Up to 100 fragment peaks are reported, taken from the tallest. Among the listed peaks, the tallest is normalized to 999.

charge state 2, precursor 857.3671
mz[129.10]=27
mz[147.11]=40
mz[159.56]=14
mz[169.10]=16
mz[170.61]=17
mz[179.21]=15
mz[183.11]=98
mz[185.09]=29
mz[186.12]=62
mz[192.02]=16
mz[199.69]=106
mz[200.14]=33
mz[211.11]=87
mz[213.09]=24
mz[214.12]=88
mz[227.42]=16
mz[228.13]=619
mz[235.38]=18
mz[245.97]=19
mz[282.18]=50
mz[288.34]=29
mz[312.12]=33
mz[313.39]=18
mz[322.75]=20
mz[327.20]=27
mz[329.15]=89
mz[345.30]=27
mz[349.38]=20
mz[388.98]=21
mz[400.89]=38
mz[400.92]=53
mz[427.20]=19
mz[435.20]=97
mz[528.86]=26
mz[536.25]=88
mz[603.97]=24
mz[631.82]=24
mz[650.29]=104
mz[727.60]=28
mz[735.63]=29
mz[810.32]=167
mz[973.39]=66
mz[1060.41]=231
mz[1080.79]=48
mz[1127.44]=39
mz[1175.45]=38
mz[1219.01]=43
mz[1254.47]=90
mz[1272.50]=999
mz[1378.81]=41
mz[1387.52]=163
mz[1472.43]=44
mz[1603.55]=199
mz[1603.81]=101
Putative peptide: INVDPDSYC[Carbamidomethyl]NTC[Carbamidomethyl]QK - very high
PTMs: carbamidomethylation on C9 and carbamidomethylation on C12; Theoretical neutral mass: 1712.7134 Da; Mass error: +3.6 ppm; Share of listed intensity explained: 71%; Bonds covered: 11 of 13; Species: Schistosoma mansoni; Order not fixed by the main ion series: I1-N2, C12-Q13
Annotated peaks: 129.10 (y1-H2O); 147.11 (y1); 185.09 (internal DP-CO); 186.12 (internal NV-CO); 200.14 (a2); 211.11 (b2-NH3); 213.09 (internal DP); 214.12 (internal NV); 228.13 (b2); 327.20 (b3); 329.15 (internal NVD); 435.20 (y3); 536.25 (y4); 650.29 (y5); 810.32 (y6); 973.39 (y7); 1060.41 (y8); 1175.45 (y9); 1254.47 (y10-H2O); 1272.50 (y10); 1387.52 (y11)

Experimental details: The specimen is from Schistosoma mansoni. Digest: trypsin.